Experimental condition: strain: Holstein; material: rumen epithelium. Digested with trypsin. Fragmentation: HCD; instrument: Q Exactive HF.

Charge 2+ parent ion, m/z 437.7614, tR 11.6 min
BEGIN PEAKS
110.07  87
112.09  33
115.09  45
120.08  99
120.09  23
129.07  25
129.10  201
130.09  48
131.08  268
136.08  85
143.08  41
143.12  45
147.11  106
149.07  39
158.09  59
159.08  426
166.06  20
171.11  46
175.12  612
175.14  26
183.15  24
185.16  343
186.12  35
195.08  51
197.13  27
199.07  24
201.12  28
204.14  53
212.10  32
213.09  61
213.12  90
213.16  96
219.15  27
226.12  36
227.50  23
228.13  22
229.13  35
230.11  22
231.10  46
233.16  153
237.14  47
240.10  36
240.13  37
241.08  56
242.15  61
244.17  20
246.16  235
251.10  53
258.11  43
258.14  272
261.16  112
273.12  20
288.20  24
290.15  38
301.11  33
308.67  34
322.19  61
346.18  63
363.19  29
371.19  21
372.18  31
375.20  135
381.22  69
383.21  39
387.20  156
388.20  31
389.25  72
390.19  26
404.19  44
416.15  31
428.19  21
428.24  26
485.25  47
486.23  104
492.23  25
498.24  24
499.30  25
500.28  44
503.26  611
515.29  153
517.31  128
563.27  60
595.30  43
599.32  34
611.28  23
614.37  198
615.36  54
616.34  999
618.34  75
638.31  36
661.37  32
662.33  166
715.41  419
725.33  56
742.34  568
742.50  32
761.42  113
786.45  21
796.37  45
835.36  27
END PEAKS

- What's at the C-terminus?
  It is arginine (R).

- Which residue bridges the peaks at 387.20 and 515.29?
  The difference is 128.09, which corresponds to lysine (K), residue mass 128.09.

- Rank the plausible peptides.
  IFVKPDR
Probability: 0.99

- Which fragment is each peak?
  R-NH3 immonium (112.09), F immonium (120.08), y1-NH3 (158.09), y1 (175.12), a2 (233.16), b2 (261.16), y2-NH3 (273.12), y2 (290.15), y6^2+ (381.22), y3 (387.20), y4 (515.29), y5 (614.37), y6 (761.42)

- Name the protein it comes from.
  Large ribosomal subunit protein uL11m (MRPL11, Q2YDI0), residues 70 to 76.

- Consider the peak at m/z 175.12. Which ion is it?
  The identity of the m/z 175.12 peak is y1: the last residue (R), charge 1+.

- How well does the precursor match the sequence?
  The m/z calculates to 437.7609, so the error is +1.2 ppm.

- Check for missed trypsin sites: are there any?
  No.